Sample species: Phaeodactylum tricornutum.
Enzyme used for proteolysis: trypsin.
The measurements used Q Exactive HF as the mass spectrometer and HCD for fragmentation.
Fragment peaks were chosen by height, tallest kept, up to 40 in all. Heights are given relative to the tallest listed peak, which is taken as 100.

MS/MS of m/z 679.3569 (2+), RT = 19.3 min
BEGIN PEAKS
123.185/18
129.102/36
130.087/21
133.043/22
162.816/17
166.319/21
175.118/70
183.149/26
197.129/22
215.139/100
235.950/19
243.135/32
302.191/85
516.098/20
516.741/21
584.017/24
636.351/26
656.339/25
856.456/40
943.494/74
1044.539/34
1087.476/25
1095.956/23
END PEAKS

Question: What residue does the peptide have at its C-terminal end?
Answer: R = arginine.

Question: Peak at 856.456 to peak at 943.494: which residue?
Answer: The spacing comes out at 87.038. That corresponds to serine (S), residue mass 87.032.

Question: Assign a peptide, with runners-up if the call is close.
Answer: ELATSSISHASVR (0.99)

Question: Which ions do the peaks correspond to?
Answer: y1 (175.118); a2 (215.139); b2 (243.135); y6 (656.339); y8 (856.456); y9 (943.494); y10 (1044.539)

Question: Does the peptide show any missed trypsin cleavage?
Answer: No.

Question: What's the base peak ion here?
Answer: m/z 215.139 represents a2, namely the first 2 residues (EL), charge 1+, minus CO.

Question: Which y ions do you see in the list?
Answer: y1, y6, y8, y9 and y10.

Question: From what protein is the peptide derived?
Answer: Uncharacterized protein (PHATRDRAFT_25067, B7FR38), residues 376 to 388.